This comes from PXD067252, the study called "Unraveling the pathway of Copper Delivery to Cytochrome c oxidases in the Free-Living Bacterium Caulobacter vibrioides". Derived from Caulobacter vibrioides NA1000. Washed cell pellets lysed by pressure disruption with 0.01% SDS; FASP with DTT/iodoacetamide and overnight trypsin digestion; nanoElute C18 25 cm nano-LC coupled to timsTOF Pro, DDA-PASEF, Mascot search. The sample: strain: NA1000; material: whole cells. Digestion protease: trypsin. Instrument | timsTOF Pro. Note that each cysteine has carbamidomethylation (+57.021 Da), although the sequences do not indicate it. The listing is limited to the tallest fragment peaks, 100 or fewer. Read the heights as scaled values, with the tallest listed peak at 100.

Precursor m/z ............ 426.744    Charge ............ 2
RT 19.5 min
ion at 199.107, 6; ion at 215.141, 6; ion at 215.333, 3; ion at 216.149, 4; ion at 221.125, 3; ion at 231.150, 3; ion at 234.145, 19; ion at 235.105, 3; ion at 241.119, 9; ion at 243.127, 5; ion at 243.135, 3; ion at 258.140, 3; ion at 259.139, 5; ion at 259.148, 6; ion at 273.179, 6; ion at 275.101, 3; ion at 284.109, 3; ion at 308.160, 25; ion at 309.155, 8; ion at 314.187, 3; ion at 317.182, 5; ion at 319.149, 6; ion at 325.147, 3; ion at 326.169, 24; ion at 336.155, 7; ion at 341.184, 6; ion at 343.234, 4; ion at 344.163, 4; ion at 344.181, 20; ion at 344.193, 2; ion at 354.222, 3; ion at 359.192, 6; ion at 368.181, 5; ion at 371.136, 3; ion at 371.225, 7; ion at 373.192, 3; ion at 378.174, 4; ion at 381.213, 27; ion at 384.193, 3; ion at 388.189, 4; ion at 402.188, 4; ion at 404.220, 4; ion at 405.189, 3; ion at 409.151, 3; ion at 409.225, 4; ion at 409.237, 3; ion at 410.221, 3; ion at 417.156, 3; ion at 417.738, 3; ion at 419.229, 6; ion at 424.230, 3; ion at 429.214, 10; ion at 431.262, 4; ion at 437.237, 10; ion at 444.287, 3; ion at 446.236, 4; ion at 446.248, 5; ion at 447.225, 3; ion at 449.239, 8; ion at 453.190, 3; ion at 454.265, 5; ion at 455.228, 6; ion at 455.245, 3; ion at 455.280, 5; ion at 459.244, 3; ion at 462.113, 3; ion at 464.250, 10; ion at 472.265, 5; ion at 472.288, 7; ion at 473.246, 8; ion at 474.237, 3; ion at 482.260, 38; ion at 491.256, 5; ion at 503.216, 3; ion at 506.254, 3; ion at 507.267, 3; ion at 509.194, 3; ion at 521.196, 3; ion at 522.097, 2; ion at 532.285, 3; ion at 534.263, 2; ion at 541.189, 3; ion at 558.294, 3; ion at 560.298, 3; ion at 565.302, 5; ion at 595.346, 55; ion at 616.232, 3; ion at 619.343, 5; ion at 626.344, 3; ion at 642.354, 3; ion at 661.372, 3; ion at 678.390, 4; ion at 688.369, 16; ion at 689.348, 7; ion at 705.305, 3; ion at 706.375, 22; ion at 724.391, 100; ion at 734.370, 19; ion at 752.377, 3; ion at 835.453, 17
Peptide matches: {"KEITFSK": 0.99}
Modifications: none | Elemental formula: C39H65N9O12 | Matched intensity: 53% | Cleavages seen: 6 of 6 | Organism: Caulobacter vibrioides
Peak assignments: 215.14 [int IT]; 234.15 [y2]; 235.11 [int FS]; 241.12 [b2-NH3]; 243.14 [int EI]; 258.14 [b2]; 326.17 [int EIT-H2O]; 336.16 [int TFS]; 343.23 [a3]; 344.18 [int EIT]; 371.23 [b3]; 381.21 [y3]; 417.74 [precursor-H2O++]; 449.24 [int ITFS]; 454.27 [b4-H2O]; 455.25 [b4-NH3]; 464.25 [y4-H2O]; 482.26 [y4]; 595.35 [y5]; 619.34 [b5]; 688.37 [b6-H2O]; 689.35 [b6-NH3]; 706.38 [b6]; 724.39 [y6]